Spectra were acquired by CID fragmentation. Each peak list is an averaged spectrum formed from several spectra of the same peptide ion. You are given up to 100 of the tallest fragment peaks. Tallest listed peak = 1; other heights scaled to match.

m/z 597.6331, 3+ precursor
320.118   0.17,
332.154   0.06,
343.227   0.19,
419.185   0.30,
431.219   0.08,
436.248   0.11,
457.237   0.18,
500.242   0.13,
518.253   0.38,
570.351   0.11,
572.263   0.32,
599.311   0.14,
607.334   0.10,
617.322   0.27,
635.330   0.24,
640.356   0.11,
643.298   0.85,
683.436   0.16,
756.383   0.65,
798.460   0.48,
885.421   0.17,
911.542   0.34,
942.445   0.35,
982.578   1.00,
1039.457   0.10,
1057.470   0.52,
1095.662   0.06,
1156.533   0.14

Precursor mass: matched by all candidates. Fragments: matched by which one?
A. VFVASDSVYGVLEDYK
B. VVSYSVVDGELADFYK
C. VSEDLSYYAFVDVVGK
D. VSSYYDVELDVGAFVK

Option B, VVSYSVVDGELADFYK. How many b and y ions match? 0 for A, 9 for B, 0 for C and 0 for D.

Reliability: 99%
Annotated peaks:
b_4-H2O 431.219
y_3 457.237
b_5-H2O 518.253
y_4 572.263
a_6 607.334
b_6-H2O 617.322
b_6 635.330
y_5 643.298
y_6 756.383
y_7 885.421
y_8 942.445
y_9-H2O 1039.457
y_9 1057.470
y_10 1156.533